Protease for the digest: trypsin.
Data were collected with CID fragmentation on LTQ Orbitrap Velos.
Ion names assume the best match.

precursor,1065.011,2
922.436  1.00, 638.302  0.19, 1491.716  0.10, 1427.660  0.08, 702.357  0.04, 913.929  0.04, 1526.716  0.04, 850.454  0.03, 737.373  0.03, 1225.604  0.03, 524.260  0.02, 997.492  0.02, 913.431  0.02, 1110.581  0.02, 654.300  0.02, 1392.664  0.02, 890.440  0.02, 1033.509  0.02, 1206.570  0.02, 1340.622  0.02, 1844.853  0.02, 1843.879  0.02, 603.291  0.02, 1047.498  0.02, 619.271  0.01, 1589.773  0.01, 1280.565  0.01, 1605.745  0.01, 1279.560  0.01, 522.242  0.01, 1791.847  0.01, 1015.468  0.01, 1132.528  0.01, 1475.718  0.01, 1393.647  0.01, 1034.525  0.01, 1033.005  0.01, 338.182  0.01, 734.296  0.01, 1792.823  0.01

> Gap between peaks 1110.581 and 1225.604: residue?
The difference is 115.023, which corresponds to aspartate (D), residue mass 115.027.

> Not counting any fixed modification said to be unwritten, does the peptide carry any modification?
Yes, namely oxidation on M11.

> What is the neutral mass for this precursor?
2128.007 Da, which is the difference m/z − 1.00728 multiplied by 2.

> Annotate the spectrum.
338.18 = y2 | 524.26 = y3 | 603.29 = b5 | 619.27 = internal PGYVSD | 638.30 = y4 | 702.36 = b6 | 737.37 = y5 | 850.45 = y6 | 890.44 = y15-CH4SO^2 | 913.43 = y15-H2O^2 | 913.93 = y15-NH3^2 | 922.44 = y15^2 | 997.49 = y7 | 1015.47 = y16^2 | 1033.01 = precursor-CH4SO^2 | 1033.51 = precursor-CH4SO^2 iso1 | 1110.58 = y8 | 1132.53 = b10 | 1225.60 = y9 | 1279.56 = b11 | 1280.57 = b11 iso1 | 1340.62 = y10 | 1392.66 = b12 | 1427.66 = y11 | 1491.72 = b13 | 1526.72 = y12 | 1605.75 = b14 | 1791.85 = b15 | 1843.88 = y15

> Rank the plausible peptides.
VWPGYVSDDLM[+15.9949]LVNWYR, 0.99

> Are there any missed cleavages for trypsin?
Missed sites: 0.

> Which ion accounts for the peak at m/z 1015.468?
The peak at m/z 1015.468 is y16^2: the last 16 residues (WPGYVSDDLMLVNWYR), charge 2+.